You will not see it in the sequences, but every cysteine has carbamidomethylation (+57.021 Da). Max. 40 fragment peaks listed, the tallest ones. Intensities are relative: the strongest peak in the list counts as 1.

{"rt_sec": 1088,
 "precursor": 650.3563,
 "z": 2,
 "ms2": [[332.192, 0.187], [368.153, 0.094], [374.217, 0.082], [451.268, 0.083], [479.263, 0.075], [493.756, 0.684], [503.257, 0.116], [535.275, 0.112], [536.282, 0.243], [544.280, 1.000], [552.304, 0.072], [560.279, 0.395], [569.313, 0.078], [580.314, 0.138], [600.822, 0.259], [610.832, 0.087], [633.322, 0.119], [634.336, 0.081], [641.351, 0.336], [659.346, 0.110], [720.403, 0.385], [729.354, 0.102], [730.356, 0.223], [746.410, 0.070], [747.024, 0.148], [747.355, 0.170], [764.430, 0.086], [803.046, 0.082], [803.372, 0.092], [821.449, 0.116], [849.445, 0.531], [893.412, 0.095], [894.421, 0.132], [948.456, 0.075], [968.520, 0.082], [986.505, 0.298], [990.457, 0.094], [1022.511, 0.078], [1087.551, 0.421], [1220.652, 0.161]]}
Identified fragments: {"y3": 332.192, "b4": 451.268, "y4": 479.263, "y9^2": 493.756, "y10-H2O^2": 535.275, "y5": 536.282, "y10^2": 544.280, "b5": 580.314, "y11^2": 600.822, "prec-H2O^2": 641.351, "y7": 720.403, "b7": 764.430, "b8": 821.449, "y8": 849.445, "b9": 968.520, "y9": 986.505, "y10": 1087.551}
Best hit: VLTHEALGFGQK
Confidence in the match: confident
Calculated monoisotopic mass: 1298.6983 Da
Precursor error: -0.2 ppm
Backbone bonds with an ion: 8 of 11
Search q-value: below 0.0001
Protein: Uncharacterized protein (MXAN_6198, Q1CZ44)
Protein's organism: Myxococcus xanthus
Observed mass: 1298.698 Da

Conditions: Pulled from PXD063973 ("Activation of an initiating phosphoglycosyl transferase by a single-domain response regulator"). Source organism: Myxococcus xanthus DK 1622. Experimental condition: strain: DK1622 background; material: cells. Enzyme: trypsin. Instrument: Orbitrap Exploris 480 (fragmentation by HCD).